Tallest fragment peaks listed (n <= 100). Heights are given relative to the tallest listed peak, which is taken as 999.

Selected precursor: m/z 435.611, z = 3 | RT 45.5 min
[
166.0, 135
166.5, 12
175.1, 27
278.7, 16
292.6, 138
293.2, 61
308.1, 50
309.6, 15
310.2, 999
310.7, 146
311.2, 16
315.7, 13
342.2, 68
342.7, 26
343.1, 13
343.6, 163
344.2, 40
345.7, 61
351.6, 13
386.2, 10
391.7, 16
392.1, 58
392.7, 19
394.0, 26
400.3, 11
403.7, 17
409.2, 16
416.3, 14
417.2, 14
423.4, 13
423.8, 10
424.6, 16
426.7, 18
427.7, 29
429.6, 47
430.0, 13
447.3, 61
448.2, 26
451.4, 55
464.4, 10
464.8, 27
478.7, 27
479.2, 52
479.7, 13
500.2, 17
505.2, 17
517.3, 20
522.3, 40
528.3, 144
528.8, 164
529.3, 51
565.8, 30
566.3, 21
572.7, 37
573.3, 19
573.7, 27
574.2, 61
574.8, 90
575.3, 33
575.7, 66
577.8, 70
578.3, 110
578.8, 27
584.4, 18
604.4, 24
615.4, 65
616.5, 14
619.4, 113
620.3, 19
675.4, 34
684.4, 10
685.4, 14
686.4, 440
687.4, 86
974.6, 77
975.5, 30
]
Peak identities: {"308.1": "b(4)++", "310.2": "y(3)++", "343.6": "b(5)++", "345.7": "y(4)++", "427.7": "b(7)++", "447.3": "b(2)", "451.4": "y(1)", "522.3": "y(2)", "615.4": "b(4)", "616.5": "b(4) 13C", "619.4": "y(3)", "620.3": "y(3) 13C", "686.4": "b(5)", "687.4": "b(5) 13C"}
Candidate peptides: {"(tmtpro)-AAPAAPAK(tmtpro)": "leaning", "(tmtpro)-AAPAPAAK(tmtpro)": "doubtful"}

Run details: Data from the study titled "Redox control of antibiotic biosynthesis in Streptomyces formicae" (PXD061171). The sample analysed here came from Streptomyces formicae. Experimental condition: material: whole-cell biomass; medium: SFM agar; time: 5 days growth. The peptides result from digestion with trypsin. The instrument was Orbitrap Eclipse, and the fragmentation method was CID. Fragment masses are of low resolution, good to about 0.5 m/z.